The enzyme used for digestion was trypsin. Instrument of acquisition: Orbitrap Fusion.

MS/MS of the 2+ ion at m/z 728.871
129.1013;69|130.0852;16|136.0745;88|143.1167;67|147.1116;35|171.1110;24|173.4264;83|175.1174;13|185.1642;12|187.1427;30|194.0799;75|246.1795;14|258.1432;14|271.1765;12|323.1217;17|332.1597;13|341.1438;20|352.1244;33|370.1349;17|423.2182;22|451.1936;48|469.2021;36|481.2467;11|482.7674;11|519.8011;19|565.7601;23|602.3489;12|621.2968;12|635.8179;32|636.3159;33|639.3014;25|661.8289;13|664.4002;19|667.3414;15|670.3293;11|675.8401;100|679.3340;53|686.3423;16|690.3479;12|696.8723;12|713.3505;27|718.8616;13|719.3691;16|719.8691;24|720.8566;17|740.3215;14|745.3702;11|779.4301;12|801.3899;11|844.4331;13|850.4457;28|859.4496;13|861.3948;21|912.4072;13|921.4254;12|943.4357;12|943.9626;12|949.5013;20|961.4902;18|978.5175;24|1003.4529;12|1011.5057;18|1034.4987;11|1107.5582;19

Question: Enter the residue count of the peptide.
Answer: 12 residues.

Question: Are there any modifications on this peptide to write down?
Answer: No, there is none to report.

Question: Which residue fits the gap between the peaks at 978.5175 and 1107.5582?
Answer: Difference 129.0407, in line with glutamate (E) (residue mass 129.0426).

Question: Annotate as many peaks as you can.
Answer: 147.1116 is y1+ +K, 423.2182 is y3+ +FE, 664.4002 is y5+ +KI, 779.4301 is y6+ +D, 850.4457 is y7+ +A, 978.5175 is y8+ +Q, 1107.5582 is y9+ +E, 635.8179 is y10++ +Y, 679.3340 is y11++ +S, 921.4254 is b8+, 1034.4987 is b9+ +I, 129.1013 is y1-H2O+, 130.0852 is y1-NH3+, 258.1432 is y2-H2O+, 961.4902 is y8-NH3+, 481.2467 is y8-NH3++, 670.3293 is y11-H2O++, 332.1597 is b3-H2O+, 719.8691 is precursor-H2O++, 136.0745 is imm. Y, 636.3159 is y10++ iso1

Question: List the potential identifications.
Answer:
* VSYEQADKIFEK	0.99

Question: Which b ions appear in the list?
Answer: b8 and b9.

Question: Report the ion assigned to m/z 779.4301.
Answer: The peak at m/z 779.4301 comes from y6+, that is, the last 6 residues (DKIFEK), charge 1+.